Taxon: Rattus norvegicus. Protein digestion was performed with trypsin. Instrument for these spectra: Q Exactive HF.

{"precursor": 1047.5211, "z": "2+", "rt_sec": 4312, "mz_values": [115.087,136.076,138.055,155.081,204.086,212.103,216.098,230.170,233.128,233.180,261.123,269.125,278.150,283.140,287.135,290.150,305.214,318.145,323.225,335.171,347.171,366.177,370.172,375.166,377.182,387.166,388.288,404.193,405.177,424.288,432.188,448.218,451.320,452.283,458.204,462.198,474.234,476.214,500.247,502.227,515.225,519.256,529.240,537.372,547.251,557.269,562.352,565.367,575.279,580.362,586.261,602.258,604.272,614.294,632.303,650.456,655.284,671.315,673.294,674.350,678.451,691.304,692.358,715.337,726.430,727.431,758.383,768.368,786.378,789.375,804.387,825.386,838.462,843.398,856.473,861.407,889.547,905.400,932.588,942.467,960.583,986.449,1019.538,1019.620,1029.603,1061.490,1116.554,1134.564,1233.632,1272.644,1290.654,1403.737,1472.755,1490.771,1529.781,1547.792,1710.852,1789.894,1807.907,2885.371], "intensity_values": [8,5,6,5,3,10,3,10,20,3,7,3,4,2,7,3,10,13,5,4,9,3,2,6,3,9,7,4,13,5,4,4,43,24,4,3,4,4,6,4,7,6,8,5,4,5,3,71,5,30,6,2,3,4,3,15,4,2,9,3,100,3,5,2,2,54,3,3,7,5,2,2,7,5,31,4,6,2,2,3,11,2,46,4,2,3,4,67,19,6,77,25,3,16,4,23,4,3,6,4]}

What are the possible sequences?
1. ATGGPYGSLGVDYEFEK[TMTpro] (0.99)

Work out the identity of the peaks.
136.076 imm(Y) | 155.081 b2-H2O+ | 212.103 b3-H2O+ | 216.098 TGG internal | 233.128 PY-CO internal | 261.123 PY internal | 269.125 b4-H2O+ | 287.135 b4+ | 305.214 intact tag | 318.145 GPY internal | 366.177 b5-H2O+ | 375.166 GGPY internal | 405.177 PYGS internal | 451.320 y1+ | 519.256 a6+ | 529.240 b6-H2O+ | 547.251 b6+ | 562.352 y2-H2O+ | 575.279 PYGSLG internal | 580.362 y2+ | 586.261 b7-H2O+ | 604.272 b7+ | 673.294 b8-H2O+ | 691.304 b8+ | 727.431 y3+ | 786.378 b9-H2O+ | 804.387 b9+ | 838.462 y4-H2O+ | 843.398 b10-H2O+ | 856.473 y4+ | 861.407 b10+ | 942.467 b11-H2O+ | 1019.538 y5+ | 1116.554 y6-H2O+ | 1134.564 y6+ | 1233.632 y7+ | 1272.644 y8-H2O+ | 1290.654 y8+ | 1403.737 y9+ | 1472.755 y10-H2O+ | 1490.771 y10+ | 1529.781 y11-H2O+ | 1547.792 y11+ | 1710.852 y12+ | 1789.894 y13-H2O+ | 1807.907 y13+